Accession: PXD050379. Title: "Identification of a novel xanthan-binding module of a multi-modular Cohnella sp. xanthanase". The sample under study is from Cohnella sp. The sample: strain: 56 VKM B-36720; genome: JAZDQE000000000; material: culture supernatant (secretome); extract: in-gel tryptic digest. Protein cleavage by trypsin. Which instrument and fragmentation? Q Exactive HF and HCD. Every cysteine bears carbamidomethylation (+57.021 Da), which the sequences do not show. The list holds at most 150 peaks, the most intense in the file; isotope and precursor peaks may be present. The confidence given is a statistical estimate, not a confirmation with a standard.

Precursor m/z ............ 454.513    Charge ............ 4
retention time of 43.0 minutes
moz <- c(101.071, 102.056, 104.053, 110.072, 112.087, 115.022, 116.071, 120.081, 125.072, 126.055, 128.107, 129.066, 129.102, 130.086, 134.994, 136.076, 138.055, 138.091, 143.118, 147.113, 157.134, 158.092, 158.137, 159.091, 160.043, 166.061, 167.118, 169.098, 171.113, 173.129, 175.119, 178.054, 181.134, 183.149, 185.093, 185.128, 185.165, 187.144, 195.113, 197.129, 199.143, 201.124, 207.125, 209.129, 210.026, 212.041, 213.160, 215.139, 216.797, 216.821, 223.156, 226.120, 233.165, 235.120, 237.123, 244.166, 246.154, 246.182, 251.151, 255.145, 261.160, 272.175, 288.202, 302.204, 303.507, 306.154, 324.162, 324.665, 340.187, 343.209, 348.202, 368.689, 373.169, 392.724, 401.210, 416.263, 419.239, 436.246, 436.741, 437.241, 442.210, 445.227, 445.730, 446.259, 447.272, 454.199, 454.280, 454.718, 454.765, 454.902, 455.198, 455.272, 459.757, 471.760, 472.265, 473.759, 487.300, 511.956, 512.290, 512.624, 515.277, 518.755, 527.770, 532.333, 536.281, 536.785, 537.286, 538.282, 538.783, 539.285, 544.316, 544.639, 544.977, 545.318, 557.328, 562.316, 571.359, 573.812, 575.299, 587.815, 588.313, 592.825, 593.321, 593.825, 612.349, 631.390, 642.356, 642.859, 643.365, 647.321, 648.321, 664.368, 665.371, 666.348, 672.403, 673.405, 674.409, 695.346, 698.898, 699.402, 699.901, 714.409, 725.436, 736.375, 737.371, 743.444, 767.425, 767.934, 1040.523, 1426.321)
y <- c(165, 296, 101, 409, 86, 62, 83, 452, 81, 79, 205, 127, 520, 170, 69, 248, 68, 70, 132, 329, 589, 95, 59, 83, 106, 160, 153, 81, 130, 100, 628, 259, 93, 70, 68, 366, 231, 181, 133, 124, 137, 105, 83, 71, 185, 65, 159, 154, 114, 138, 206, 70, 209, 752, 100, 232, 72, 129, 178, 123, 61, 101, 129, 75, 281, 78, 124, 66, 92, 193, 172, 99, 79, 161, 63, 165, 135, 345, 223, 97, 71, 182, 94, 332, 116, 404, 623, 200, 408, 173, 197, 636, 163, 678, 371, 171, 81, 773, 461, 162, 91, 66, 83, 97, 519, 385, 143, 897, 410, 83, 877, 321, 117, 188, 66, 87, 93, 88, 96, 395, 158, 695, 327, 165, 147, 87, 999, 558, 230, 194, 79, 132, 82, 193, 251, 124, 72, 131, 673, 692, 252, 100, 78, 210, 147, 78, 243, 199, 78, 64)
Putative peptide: IAPHIVLEASGGIRPER, 0.99
Modifications: none
Formula: C80H135N25O23
Explained intensity: 42%
Backbone bonds with an ion: 11 of 16
Termini: one end was not made by the enzyme
Residues whose order the peaks leave open: I1-A2, G11-R14, P15-E16
Labelled peaks: 102.056 imm(E) | 110.072 imm(H) | 112.087 imm(R-NH3) | 157.134 a2+ | 158.092 y1-NH3+ | 158.137 a2+ isotope | 167.118 b2-H2O+ | 175.119 y1+ | 185.128 b2+ | 306.154 int(APH) | 348.202 int(PHI) | 392.724 y7++ | 401.210 y3+ | 419.239 b4+ | 436.246 y8++ | 447.272 int(PHIV) | 471.760 y9++ | 472.265 y9++ isotope | 511.956 y14+++ | 512.290 y14+++ isotope | 512.624 y14+++ 2nd isotope | 527.770 y10-NH3++ | 532.333 b5+ | 536.281 y10++ | 536.785 y10++ isotope | 537.286 y10++ 2nd isotope | 544.316 y15+++ | 592.825 y11++ | 593.321 y11++ isotope | 593.825 y11++ 2nd isotope | 631.390 b6+ | 642.356 y12++ | 642.859 y12++ isotope | 643.365 y12++ 2nd isotope | 698.898 y13++ | 699.402 b14-NH3++ | 699.901 b14-NH3++ isotope | 767.425 y14++ | 767.934 y14++ isotope